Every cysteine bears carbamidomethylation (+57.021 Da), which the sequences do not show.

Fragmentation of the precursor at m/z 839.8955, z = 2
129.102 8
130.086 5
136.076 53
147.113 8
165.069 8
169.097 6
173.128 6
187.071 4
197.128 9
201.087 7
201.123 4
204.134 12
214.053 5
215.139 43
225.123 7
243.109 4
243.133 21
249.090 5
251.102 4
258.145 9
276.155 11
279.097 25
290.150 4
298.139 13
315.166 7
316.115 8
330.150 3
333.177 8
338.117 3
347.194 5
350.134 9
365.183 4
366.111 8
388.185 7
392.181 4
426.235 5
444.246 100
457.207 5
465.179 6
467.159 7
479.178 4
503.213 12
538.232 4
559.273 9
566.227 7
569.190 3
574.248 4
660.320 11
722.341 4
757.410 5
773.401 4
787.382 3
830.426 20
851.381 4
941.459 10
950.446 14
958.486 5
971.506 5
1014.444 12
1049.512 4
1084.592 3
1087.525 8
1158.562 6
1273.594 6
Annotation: y1-H2O+ 129.102, y1-NH3+ 130.086, imm Y 136.076, y1+ 147.113, internal PA 169.097, internal DA 187.071, internal AE 201.087, a2+ 215.139, b2-H2O+ 225.123, b2+ 243.133, internal YD-CO 251.102, y2-H2O+ 258.145, y2+ 276.155, internal YD 279.097, internal PAE 298.139, internal DAE 316.115, y3+ 347.194, internal YDA 350.134, b3-H2O+ 388.185, internal LYD 392.181, y4-H2O+ 426.235, y4+ 444.246, internal YDAE 479.178, b4-H2O+ 503.213, y5+ 559.273, b5-H2O+ 574.248, y6+ 660.320, y7+ 773.401, y8+ 830.426, y9-NH3+ 941.459, y9+ 958.486, y10+ 1087.525, y11+ 1158.562, y12+ 1273.594
Likeliest peptide: ELYDAEQGLTDPAEK
Estimated probability: 99%
Elemental formula: C72H111N17O29
Monoisotopic mass: 1677.7734 Da
Precursor mass error: +1.8 ppm
Share of listed intensity explained: 72%
Backbone bonds with an ion: 13 of 14
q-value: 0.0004
Order taken from the database: E1-L2

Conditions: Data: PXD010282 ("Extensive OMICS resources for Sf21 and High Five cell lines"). Species listed for the study: Spodoptera frugiperda and Trichoplusia ni. The protein sample was treated with trypsin for digestion. Fragment peaks have been charge-reduced to 1+ wherever their charge could be determined.